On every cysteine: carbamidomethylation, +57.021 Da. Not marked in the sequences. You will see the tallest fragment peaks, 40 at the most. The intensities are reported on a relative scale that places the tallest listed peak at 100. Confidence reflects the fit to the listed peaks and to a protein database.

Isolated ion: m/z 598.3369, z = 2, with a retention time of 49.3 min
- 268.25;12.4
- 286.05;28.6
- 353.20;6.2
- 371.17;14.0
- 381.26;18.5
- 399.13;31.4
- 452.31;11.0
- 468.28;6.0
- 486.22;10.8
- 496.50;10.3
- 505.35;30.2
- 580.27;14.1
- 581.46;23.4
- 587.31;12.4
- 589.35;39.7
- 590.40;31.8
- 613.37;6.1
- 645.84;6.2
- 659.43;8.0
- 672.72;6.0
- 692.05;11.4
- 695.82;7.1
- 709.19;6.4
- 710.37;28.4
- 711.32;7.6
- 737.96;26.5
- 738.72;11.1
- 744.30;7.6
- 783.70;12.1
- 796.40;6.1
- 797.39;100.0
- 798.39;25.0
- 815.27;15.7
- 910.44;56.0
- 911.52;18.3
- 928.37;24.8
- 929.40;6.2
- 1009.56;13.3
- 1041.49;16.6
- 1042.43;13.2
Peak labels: 268.25 y(2), 381.26 y(3), 452.31 y(4), 581.46 y(5), 710.37 y(6), 797.39 y(7), 910.44 y(8), 1009.56 y(9), 505.35 y(9)++, 286.05 b(3), 399.13 b(4), 486.22 b(5), 744.30 b(7), 815.27 b(8), 928.37 b(9), 1041.49 b(10), 496.50 y(9)-H2O++, 468.28 b(5)-H2O, 371.17 a(4), 589.35 prec-H2O++, 711.32 y(6) isotope, 798.39 y(7) isotope, 911.52 y(8) isotope, 929.40 b(9) isotope, 1042.43 b(10) isotope
Candidates, best first:
1) ADVLSEEAILK[Label:13C(6)15N(2)] - near certain, 99%
Formula: C46[13C]6H90N10[15N]2O19
Calculated mass: 1194.6587 Da
Explained intensity: 77%
Organism: Homo sapiens
Precursor neutral mass: 1194.659 Da

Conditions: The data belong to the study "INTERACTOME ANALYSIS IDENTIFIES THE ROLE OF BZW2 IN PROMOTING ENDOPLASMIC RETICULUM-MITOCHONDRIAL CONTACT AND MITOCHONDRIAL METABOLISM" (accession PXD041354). Material from Homo sapiens was analysed. The sample: strain: HEK293; material: cells; genotype: stable BZW2 expression; extract: anti-FLAG immunoprecipitation. Protein cleavage by trypsin. Fragmentation: CID; instrument: Orbitrap Fusion. The fragment scans are low resolution (about ±0.5 m/z).